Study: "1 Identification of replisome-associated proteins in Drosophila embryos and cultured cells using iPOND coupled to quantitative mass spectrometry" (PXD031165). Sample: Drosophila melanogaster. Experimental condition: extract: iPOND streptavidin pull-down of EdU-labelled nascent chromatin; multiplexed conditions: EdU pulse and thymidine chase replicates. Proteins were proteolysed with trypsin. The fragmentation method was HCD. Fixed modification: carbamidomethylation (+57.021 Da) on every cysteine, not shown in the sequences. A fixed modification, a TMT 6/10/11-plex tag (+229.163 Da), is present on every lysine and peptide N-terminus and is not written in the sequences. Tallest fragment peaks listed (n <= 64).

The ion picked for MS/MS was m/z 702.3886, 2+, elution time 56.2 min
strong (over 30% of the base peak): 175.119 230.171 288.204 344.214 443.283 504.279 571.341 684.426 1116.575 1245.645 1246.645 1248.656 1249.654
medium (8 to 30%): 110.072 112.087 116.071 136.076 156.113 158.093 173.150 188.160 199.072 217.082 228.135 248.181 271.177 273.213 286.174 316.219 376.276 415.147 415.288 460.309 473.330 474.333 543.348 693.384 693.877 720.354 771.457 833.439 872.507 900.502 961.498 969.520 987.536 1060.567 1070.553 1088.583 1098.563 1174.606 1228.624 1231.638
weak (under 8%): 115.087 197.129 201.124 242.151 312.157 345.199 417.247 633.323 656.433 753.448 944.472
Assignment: NVQLSESEIR
Confidence: very strong, 99%
Mods: only the fixed ones
Formula: C56[13C]4H103N16[15N]O21
Monoisotopic mass: 1402.7619 Da
Matched intensity: 70%
Bonds covered: 9 of 9
Protein match: Serine/threonine-protein phosphatase alpha-1 isoform (Pp1alpha-96A, P48461)
Protein positions: 25-34
Taxon: Drosophila melanogaster
Order not shown by the fragments: none
Peak identities: 175.119 (y1+), 288.204 (y2+), 417.247 (y3+), 504.279 (y4+), 633.323 (y5+), 720.354 (y6+), 833.439 (y7+), 961.498 (y8+), 1060.567 (y9+), 344.214 (b1+), 443.283 (b2+), 571.341 (b3+), 684.426 (b4+), 771.457 (b5+), 900.502 (b6+), 987.536 (b7+), 1116.575 (b8+), 158.093 (y1-NH3+), 271.177 (y2-NH3+), 944.472 (y8-NH3+), 753.448 (b5-H2O+), 969.520 (b7-H2O+), 1098.563 (b8-H2O+), 316.219 (a1+), 415.288 (a2+), 543.348 (a3+), 656.433 (a4+), 872.507 (a6+), 1088.583 (a8+), 693.384 (prec-H2O++), 693.877 (prec-NH3++), 199.072 (int(SE-H2O)), 201.124 (int(LS)), 217.082 (int(SE)), 228.135 (int(VQ)), 242.151 (int(QL)), 112.087 (imm R-NH3), 230.171 (cleaved tag)